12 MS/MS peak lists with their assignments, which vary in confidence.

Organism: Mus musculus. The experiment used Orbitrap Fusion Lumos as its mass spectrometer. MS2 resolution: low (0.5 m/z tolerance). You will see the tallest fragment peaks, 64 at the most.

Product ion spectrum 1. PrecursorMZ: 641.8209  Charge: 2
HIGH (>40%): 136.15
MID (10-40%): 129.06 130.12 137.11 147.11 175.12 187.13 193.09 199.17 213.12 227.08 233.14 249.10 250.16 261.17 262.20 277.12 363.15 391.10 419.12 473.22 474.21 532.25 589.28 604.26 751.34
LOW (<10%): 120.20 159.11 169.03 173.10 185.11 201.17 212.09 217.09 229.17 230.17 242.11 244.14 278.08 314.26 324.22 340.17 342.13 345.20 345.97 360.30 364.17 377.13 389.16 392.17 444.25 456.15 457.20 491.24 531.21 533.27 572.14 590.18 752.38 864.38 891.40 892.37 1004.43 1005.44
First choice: [Ammonia-loss]-QSGYLFIQTDK
Reliability: 99%
Elemental formula: C59H87N13O19
Monoisotopic mass: 1281.6241 Da
Explained peaks:
mz,ion
147.11,y(1)
363.15,y(3)
491.24,y(4)
604.26,y(5)
751.34,y(6)
864.38,y(7)
199.17,b(2)
419.12,b(4)
532.25,b(5)
129.06,y(1)-H2O
244.14,y(2)-H2O
345.20,y(3)-H2O
473.22,y(4)-H2O
474.21,y(4)-NH3
1004.43,b(9)-NH3
391.10,a(4)
120.20,F immonium
136.15,Y immonium
752.38,y(6) M+1

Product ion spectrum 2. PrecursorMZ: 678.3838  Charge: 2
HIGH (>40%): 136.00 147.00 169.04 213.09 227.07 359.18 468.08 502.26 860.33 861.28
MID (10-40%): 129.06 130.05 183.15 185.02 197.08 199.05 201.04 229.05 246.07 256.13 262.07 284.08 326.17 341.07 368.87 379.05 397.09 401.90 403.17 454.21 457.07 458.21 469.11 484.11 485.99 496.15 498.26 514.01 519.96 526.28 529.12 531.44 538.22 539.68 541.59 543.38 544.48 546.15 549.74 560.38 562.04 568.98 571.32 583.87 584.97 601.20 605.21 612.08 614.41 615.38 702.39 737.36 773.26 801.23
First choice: [Ammonia-loss]-QTSPVSAMLVLVK
Reliability: 99%
Elemental formula: C61H106N14O18S
Monoisotopic mass: 1354.7530 Da
Explained peaks:
mz,ion
147.00,y(1)
246.07,y(2)
359.18,y(3)
458.21,y(4)
571.32,y(5)
702.39,y(6)
773.26,y(7)
860.33,y(8)
213.09,b(2)
397.09,b(4)
496.15,b(5)
129.06,y(1)-H2O
229.05,y(2)-NH3
341.07,y(3)-H2O
379.05,b(4)-H2O
185.02,a(2)
861.28,y(8) M+1

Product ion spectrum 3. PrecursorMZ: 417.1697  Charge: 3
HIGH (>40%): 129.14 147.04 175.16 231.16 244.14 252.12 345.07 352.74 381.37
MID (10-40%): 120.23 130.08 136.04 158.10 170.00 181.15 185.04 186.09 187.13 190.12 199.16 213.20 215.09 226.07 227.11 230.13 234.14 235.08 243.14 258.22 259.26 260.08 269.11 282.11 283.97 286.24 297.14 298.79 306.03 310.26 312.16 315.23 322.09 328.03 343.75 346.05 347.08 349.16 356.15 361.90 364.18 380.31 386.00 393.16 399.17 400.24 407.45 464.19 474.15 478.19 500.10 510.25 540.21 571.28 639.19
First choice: NHEEEM[Oxidation]ASMR
Reliability: 95%
Elemental formula: C47H76N16O20S2
Monoisotopic mass: 1248.4863 Da
Explained peaks:
mz,ion
175.16,y(1)
393.16,y(3)
464.19,y(4)
500.10,y(8)++
252.12,b(2)
381.37,b(3)
510.25,b(4)
639.19,b(5)
234.14,b(2)-H2O
364.18,b(3)-NH3
306.03,y(2) or y(5)++

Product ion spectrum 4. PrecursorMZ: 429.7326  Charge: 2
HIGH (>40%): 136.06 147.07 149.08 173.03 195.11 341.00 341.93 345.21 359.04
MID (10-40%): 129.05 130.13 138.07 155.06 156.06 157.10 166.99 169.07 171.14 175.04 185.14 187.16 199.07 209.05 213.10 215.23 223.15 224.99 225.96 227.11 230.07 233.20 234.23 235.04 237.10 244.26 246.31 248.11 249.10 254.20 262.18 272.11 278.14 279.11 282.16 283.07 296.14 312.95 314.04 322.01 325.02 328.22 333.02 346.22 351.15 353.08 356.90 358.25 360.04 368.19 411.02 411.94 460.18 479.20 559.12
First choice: [Acetyl]-KEVDPTK
Reliability: 95%
Elemental formula: C37H63N9O14
Monoisotopic mass: 857.4494 Da
Explained peaks:
mz,ion
147.07,y(1)
248.11,y(2)
345.21,y(3)
460.18,y(4)
171.14,b(1)
129.05,y(1)-H2O
230.07,y(2)-H2O
282.16,b(2)-H2O
283.07,b(2)-NH3
272.11,a(2)

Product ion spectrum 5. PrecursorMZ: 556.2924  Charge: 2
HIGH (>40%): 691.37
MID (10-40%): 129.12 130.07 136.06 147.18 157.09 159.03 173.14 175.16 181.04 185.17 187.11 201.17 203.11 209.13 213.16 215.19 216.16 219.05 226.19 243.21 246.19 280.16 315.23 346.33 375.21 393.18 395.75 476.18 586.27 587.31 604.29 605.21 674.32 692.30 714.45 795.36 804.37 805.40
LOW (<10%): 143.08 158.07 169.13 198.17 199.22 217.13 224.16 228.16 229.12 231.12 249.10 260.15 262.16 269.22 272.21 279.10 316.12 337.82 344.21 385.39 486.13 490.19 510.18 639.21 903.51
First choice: [Ammonia-loss]-QPVLSQTEAR
Reliability: 99%
Elemental formula: C47H78N14O17
Monoisotopic mass: 1110.5669 Da
Explained peaks:
mz,ion
175.16,y(1)
246.19,y(2)
375.21,y(3)
476.18,y(4)
604.29,y(5)
691.37,y(6)
346.33,y(6)++
804.37,y(7)
903.51,y(8)
209.13,b(2)
157.09,y(1)-H2O
228.16,y(2)-H2O
229.12,y(2)-NH3
587.31,y(5)-NH3
674.32,y(6)-NH3
181.04,a(2)
280.16,a(3)
605.21,y(5) M+1
692.30,y(6) M+1
805.40,y(7) M+1

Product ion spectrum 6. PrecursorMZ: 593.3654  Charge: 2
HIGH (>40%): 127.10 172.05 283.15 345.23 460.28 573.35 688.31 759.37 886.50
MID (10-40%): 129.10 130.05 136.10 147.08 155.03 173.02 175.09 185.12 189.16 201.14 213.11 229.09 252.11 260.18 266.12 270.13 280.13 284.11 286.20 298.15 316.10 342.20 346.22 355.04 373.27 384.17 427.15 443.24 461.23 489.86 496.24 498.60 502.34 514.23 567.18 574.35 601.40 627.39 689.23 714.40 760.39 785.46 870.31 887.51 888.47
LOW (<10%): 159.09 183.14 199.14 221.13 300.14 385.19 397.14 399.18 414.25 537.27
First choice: K[Acetyl]KQEAVSILK
Reliability: 55%
Other possibilities: KK[Acetyl]QEAVSILK (confidence 40%)
The fragments leave the site open.
Explained peaks for the first candidate:
mz,ion
147.08,y(1)
260.18,y(2)
373.27,y(3)
460.28,y(4)
280.13,y(5)++
759.37,y(7)
887.51,y(8)
427.15,b(3)
627.39,b(5)
129.10,y(1)-H2O
443.24,y(4)-NH3
399.18,a(3)
461.23,y(4) M+1
760.39,y(7) M+1

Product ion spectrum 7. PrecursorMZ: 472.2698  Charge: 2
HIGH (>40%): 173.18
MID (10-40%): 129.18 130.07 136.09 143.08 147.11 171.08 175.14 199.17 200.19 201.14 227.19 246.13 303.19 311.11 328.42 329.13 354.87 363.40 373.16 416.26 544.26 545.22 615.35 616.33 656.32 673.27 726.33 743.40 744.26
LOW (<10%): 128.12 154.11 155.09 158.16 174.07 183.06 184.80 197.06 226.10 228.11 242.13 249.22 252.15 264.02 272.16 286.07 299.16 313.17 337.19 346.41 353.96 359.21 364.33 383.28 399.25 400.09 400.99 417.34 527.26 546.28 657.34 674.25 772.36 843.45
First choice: QAAKEK[Acetyl]AR
Reliability: 95%
Elemental formula: C39H70N14O13
Monoisotopic mass: 942.5247 Da
Explained peaks:
mz,ion
175.14,y(1)
246.13,y(2)
416.26,y(3)
545.22,y(4)
673.27,y(5)
337.19,y(5)++
200.19,b(2)
158.16,y(1)-NH3
527.26,y(4)-H2O
656.32,y(5)-NH3
183.06,b(2)-NH3
417.34,y(3) M+1
546.28,y(4) M+1
657.34,y(5)-NH3 M+1
674.25,y(5) M+1

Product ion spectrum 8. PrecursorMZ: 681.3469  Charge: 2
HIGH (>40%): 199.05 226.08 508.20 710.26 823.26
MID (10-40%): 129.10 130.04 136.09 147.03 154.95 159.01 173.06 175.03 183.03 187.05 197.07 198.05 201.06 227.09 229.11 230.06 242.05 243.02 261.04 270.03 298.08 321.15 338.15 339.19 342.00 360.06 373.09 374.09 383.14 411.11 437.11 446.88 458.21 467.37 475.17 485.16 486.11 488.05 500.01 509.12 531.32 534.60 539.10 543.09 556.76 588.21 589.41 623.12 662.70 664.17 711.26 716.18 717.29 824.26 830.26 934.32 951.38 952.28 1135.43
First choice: [Ammonia-loss]-QWIQISDAVYR
Reliability: 99%
Elemental formula: C63H92N16O18
Monoisotopic mass: 1360.6776 Da
Explained peaks:
mz,ion
175.03,y(1)
338.15,y(2)
437.11,y(3)
508.20,y(4)
623.12,y(5)
710.26,y(6)
823.26,y(7)
951.38,y(8)
298.08,b(2)
411.11,b(3)
539.10,b(4)
270.03,a(2)
383.14,a(3)
136.09,Y immonium
159.01,W immonium
509.12,y(4) M+1
711.26,y(6) M+1
824.26,y(7) M+1
952.28,y(8) M+1

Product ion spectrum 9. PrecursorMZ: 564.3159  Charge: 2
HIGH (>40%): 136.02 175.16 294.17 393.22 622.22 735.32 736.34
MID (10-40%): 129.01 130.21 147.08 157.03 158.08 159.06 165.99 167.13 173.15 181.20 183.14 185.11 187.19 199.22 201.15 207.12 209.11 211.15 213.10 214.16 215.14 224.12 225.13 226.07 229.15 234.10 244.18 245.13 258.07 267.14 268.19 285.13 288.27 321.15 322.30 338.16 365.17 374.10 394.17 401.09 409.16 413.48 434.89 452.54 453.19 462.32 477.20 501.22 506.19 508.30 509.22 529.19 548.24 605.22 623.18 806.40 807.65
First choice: [Ammonia-loss]-QPLALNVAYR
Reliability: 99%
Elemental formula: C52H82N14O14
Monoisotopic mass: 1126.6135 Da
Explained peaks:
mz,ion
175.16,y(1)
338.16,y(2)
409.16,y(3)
508.30,y(4)
622.22,y(5)
735.32,y(6)
806.40,y(7)
209.11,b(2)
322.30,b(3)
393.22,b(4)
506.19,b(5)
157.03,y(1)-H2O
321.15,y(2)-NH3
181.20,a(2)
294.17,a(3)
365.17,a(4)
136.02,Y immonium
623.18,y(5) M+1
736.34,y(6) M+1

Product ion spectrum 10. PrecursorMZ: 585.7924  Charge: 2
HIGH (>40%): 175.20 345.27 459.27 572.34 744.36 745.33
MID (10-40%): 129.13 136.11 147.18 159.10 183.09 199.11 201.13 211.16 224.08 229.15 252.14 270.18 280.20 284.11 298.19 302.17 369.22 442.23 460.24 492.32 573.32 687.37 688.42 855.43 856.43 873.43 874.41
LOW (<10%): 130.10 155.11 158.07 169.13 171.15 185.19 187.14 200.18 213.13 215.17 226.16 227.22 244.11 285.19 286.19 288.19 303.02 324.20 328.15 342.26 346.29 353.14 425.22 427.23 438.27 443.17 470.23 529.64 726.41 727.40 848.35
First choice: [Ammonia-loss]-QSVEGDINGLR
Reliability: 99%
Elemental formula: C48H79N15O19
Monoisotopic mass: 1169.5677 Da
Explained peaks:
mz,ion
175.20,y(1)
288.19,y(2)
345.27,y(3)
459.27,y(4)
572.34,y(5)
687.37,y(6)
744.36,y(7)
873.43,y(8)
199.11,b(2)
298.19,b(3)
427.23,b(4)
158.07,y(1)-NH3
328.15,y(3)-NH3
442.23,y(4)-NH3
726.41,y(7)-H2O
727.40,y(7)-NH3
280.20,b(3)-H2O
171.15,a(2)
270.18,a(3) or y(2)-H2O
855.43,y(8)-H2O or a(9)
460.24,y(4) M+1
573.32,y(5) M+1
688.42,y(6) M+1
745.33,y(7) M+1
874.41,y(8) M+1

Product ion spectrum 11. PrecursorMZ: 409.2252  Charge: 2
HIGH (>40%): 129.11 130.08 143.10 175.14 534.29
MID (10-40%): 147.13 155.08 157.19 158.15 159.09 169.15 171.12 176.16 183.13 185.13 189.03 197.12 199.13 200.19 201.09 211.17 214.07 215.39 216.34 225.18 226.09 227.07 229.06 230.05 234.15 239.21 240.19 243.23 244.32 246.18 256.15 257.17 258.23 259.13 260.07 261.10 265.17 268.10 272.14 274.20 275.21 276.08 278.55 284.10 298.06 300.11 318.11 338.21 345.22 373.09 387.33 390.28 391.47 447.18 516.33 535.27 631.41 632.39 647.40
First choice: [Acetyl]-KLSGNEK
Reliability: 60%
Other possibilities: K[Acetyl]LSGNEK (confidence 35%)
The fragments leave the site open.
Explained peaks for the first candidate:
mz,ion
147.13,y(1)
276.08,y(2)
390.28,y(3)
447.18,y(4)
534.29,y(5)
647.40,y(6)
171.12,b(1)
284.10,b(2)
129.11,y(1)-H2O
143.10,a(1)
256.15,a(2)
535.27,y(5) M+1

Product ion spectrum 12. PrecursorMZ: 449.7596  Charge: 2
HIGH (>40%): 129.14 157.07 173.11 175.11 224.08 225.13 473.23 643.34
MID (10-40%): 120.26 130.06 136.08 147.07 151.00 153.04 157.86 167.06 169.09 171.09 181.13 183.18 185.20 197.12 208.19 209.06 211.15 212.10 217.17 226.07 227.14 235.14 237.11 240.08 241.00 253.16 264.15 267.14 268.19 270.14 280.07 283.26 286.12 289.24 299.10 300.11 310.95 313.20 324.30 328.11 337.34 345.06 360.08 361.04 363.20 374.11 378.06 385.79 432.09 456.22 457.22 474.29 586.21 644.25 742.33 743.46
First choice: QPSLQK[Acetyl]R
Reliability: 99%
Elemental formula: C38H67N13O12
Monoisotopic mass: 897.5032 Da
Explained peaks:
mz,ion
175.11,y(1)
345.06,y(2)
473.23,y(3)
586.21,y(4)
337.34,y(5)++
385.79,y(6)++
313.20,b(3)
157.07,y(1)-H2O
456.22,y(3)-NH3
328.11,y(2)-NH3 or y(5)-H2O++
457.22,y(3)-NH3 M+1
474.29,y(3) M+1